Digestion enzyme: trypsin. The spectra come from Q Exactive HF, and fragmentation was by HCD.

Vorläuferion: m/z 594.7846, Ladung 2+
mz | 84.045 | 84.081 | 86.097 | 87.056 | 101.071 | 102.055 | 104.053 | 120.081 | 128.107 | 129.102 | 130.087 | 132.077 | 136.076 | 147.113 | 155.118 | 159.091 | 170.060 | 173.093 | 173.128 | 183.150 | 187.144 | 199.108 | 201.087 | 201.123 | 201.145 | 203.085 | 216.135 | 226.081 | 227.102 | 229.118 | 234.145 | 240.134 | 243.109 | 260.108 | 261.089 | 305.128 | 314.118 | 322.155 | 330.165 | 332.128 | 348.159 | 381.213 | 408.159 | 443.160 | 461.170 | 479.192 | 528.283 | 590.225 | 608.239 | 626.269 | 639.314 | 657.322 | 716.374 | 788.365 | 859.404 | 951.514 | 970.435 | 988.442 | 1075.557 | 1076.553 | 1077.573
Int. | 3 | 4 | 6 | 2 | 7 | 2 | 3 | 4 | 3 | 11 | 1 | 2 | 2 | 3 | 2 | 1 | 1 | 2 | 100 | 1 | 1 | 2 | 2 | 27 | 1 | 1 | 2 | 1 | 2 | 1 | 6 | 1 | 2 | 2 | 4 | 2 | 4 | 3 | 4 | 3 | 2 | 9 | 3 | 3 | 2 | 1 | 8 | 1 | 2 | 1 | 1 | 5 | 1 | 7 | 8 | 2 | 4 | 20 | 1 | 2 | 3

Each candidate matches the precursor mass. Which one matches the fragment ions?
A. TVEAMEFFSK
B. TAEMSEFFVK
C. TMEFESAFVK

Candidate A, TVEAMEFFSK.

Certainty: 99%
Ions assigned:
mz,ion
173.128,a2
201.123,b2
988.442,y8
129.102,y1-H2O
381.213,y3
528.283,y4
859.404,y7
788.365,y6
234.145,y2
657.322,y5
970.435,y8-H2O
330.165,b3
261.089,int ME
120.081,imm F
84.081,imm K-NH3
314.118,int EAM-H2O
104.053,imm M
147.113,y1
332.128,int EAM
84.045,imm E-H2O
408.159,int MEF
201.087,int EA
216.135,y2-H2O
102.055,imm E
461.170,int EAME
173.093,int EA-CO
229.118,int VE
130.087,y1-NH3
639.314,y5-H2O
479.192,int AMEF
203.085,int AM